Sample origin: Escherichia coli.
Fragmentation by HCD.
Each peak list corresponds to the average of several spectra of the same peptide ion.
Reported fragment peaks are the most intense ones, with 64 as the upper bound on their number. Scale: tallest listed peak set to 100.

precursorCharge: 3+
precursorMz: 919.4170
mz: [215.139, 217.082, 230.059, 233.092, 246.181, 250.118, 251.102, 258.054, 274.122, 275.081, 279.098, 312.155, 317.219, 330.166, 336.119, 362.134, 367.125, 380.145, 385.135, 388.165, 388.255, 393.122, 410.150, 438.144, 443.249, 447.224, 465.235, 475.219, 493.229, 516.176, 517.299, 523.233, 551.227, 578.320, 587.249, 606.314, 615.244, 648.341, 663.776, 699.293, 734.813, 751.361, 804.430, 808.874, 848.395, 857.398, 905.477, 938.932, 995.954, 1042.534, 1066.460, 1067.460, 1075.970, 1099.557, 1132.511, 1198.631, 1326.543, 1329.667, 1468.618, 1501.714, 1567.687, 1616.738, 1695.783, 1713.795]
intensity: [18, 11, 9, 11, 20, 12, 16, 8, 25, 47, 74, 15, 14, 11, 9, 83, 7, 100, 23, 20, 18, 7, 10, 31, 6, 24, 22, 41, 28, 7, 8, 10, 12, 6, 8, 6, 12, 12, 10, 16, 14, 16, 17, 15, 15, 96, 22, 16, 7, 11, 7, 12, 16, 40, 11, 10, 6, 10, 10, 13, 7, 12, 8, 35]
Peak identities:
215.139: TI internal
217.082: DT internal
246.181: y2
251.102: a2
274.122: IC[Carbamidomethyl] internal
275.081: C[Carbamidomethyl]N internal
279.098: b2
312.155: DTI-H2O internal
317.219: y3
330.166: DTI internal
362.134: b3-H2O
380.145: b3
385.135: PN[Deamidated]GD internal
388.165: IC[Carbamidomethyl]N internal
388.255: y4
438.144: C[Carbamidomethyl]NY internal
443.249: DTII internal
465.235: a4
475.219: b4-H2O
493.229: b4
516.176: PN[Deamidated]GDM internal
517.299: y5
551.227: IC[Carbamidomethyl]NY internal
578.320: a5
606.314: b5
615.244: PN[Deamidated]GDMV internal
648.341: y6
751.361: y15^2+
804.430: y8
808.874: y16^2+
848.395: y17-H2O^2+
857.398: y17^2+
905.477: y9
938.932: y18^2+
995.954: y19^2+
1042.534: y10
1067.460: y20-NH3^2+
1075.970: y20^2+
1099.557: y11
1132.511: y21^2+
1198.631: y12
1329.667: y13
1501.714: y15
1616.738: y16
1695.783: y17-H2O
1713.795: y17
Call: YDTIIC[Carbamidomethyl]NYPN[Deamidated]GDMVGHTGVMEAAVK - very high, 99%
PTMs: carbamidomethylation on C6 and deamidation on N10
Elemental formula: C118H182N30O40S3
Backbone bonds with an ion: 20 of 24
Organism: Escherichia coli
Order not fixed by the main ion series: Y1-D2, G11-D12, G18-V19, V24-K25